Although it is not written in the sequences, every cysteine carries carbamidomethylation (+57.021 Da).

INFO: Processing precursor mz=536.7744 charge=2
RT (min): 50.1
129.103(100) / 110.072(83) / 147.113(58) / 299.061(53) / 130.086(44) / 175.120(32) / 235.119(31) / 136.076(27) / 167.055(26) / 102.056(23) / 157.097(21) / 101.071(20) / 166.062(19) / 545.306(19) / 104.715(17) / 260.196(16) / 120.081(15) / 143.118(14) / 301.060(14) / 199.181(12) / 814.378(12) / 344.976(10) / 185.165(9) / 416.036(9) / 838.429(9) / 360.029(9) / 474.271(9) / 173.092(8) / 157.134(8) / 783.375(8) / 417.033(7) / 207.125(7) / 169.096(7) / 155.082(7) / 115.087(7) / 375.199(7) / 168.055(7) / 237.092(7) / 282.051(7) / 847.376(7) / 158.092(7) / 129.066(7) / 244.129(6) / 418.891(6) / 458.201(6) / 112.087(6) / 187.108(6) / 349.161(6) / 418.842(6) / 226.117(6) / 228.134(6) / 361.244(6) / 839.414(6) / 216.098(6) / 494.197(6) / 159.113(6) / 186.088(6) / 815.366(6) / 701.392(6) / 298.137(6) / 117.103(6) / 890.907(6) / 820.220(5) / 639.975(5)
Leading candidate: PHNTFDTLK
Confidence: 99%
Competing matches: none in contention
Modifications: none
Formula: C48H73N13O15
Monoisotopic mass: 1071.5349 Da
Precursor error: -0.6 ppm
Matched intensity: 39%
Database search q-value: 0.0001
Observed mass: 1071.534 Da
Order taken from the database: P1-H2, T4-D6
Ions assigned: 110.072 -> immonium H; 120.081 -> immonium F; 129.103 -> y1-H2O; 130.086 -> y1-NH3; 147.113 -> y1; 207.125 -> a2; 235.119 -> b2; 260.196 -> y2; 349.161 -> b3; 361.244 -> y3; 838.429 -> y7

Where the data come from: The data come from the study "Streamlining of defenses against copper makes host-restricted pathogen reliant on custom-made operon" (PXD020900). The sample was sourced from Bordetella bronchiseptica. The sample: material: cells; medium: Stainer-Scholte medium. enzyme=trypsin. The instrument used was Q Exactive.